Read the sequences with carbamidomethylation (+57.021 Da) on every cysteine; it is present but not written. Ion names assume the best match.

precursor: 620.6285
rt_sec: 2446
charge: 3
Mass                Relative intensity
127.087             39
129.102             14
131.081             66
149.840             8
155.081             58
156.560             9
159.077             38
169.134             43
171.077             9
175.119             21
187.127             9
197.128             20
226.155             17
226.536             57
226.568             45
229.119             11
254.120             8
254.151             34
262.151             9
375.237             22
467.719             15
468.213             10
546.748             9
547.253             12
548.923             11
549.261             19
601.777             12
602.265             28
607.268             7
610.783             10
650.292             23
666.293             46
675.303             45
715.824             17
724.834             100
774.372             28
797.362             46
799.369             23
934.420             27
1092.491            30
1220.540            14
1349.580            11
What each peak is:
127.087	internal GP-CO
131.081	a2
155.081	internal GP
159.077	b2
169.134	internal PV-CO
175.119	y1
197.128	internal PV
229.119	internal VE
254.151	internal GPV
262.151	y2
375.237	y3
467.719	y7²⁺
546.748	y9²⁺
547.253	y9²⁺ iso1
601.777	y10-H2O²⁺
602.265	y10-NH3²⁺
610.783	y10²⁺
650.292	y5
666.293	y11-H2O²⁺
675.303	y11²⁺
715.824	y12-H2O²⁺
724.834	y12²⁺
774.372	y13²⁺
797.362	y6
934.420	y7
1092.491	y9
1220.540	y10
1349.580	y11
Interpretation: SAGPVVEQGTHFCDLSR, probability 0.99
Modified residues: only the fixed ones
Formula: C78H122N24O27S
Theoretical neutral mass: 1858.8632 Da
Precursor mass error: +0.3 ppm
Intensity explained: 77%
Bonds covered: 12 of 16
Precursor neutral mass: 1858.864 Da

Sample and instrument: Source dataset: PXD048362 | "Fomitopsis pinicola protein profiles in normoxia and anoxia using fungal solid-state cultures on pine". Sample organism: Fomitopsis pinicola. Protein digestion was performed with trypsin. The mass spectrometer used for acquisition was Orbitrap Exploris 480.